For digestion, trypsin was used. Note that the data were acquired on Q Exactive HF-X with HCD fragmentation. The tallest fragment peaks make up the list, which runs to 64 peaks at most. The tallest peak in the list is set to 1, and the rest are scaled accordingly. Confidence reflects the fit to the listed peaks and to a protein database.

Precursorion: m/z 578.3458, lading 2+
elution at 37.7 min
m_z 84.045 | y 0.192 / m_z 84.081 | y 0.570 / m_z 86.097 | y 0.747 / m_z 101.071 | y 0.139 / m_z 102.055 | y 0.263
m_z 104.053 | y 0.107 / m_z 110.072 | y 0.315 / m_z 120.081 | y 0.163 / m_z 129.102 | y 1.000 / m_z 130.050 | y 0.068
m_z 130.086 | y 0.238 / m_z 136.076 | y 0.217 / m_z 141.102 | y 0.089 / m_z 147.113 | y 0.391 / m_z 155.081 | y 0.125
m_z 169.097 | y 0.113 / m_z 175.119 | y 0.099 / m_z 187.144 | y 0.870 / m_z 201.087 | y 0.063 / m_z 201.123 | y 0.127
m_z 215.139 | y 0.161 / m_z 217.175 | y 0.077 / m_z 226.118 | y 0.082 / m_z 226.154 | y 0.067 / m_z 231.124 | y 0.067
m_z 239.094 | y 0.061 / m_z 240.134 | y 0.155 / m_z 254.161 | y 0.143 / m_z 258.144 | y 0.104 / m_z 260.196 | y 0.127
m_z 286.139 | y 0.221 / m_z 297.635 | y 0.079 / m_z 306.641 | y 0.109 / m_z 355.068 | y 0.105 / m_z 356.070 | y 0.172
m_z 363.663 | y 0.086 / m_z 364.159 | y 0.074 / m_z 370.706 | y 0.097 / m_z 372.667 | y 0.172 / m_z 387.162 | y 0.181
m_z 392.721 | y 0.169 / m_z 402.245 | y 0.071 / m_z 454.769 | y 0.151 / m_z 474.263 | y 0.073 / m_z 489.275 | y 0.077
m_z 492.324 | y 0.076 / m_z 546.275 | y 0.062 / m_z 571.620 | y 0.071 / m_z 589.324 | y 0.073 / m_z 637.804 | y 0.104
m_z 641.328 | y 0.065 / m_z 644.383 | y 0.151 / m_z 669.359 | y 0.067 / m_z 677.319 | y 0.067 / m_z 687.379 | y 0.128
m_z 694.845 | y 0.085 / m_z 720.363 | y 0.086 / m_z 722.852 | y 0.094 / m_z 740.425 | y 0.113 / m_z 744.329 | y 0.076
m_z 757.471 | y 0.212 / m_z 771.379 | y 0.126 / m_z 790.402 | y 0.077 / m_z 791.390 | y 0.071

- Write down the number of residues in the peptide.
  The peptide is 10 residues long.

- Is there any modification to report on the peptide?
  Nope.

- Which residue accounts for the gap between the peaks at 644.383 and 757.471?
  The separation is 113.088, consistent with leucine or isoleucine (L/I) at residue mass 113.084.

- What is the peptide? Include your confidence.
  GDLLLNRVQK
Assignment confidence: very high

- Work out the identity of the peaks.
  129.102 y(1)-18 | 86.097 imm L/I | 84.081 imm K-17 | 147.113 y(1) | 130.086 y(1)-17 | 286.139 b(3) | 757.471 y(6) | 84.045 imm Q-17 | 644.383 y(5) | 101.071 imm Q | 258.144 a(3) | 492.324 y(8)^2

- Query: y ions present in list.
  y1, y5, y6 and y8.

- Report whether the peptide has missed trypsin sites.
  1, C-terminal to R7.

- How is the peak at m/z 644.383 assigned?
  m/z 644.383, ion y(5), the last 5 residues (NRVQK), charge 1+.